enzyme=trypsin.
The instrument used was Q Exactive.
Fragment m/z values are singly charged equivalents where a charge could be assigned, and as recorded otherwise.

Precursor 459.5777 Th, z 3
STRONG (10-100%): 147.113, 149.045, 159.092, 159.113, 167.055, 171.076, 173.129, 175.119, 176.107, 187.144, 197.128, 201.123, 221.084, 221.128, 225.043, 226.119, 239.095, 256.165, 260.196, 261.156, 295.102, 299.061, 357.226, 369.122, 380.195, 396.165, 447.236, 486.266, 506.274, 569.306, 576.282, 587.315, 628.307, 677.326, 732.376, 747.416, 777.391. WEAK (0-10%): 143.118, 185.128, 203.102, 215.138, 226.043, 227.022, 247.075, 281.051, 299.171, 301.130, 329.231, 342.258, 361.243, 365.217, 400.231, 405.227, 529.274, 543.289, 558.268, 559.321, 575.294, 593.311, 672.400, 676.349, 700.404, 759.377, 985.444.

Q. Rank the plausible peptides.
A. {"RTVETLTEWNK": 0.99}

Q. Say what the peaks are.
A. y1+ (147.113); imm(W) (159.092); y2+ (261.156); a3+ (329.231); b3+ (357.226); y3+ (447.236); b4+ (486.266); y4-H2O+ (558.268); a5+ (559.321); b5-H2O+ (569.306); y4+ (576.282); b5+ (587.315); a6+ (672.400); y5+ (677.326); b6+ (700.404)

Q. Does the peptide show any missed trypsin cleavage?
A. 1 missed, following R1.

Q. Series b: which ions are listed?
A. b3, b4, b5 and b6.

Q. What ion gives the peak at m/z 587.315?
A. At m/z 587.315 the ion is b5+, which denotes the first 5 residues (RTVET), charge 1+.

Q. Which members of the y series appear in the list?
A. y1, y2, y3, y4 and y5.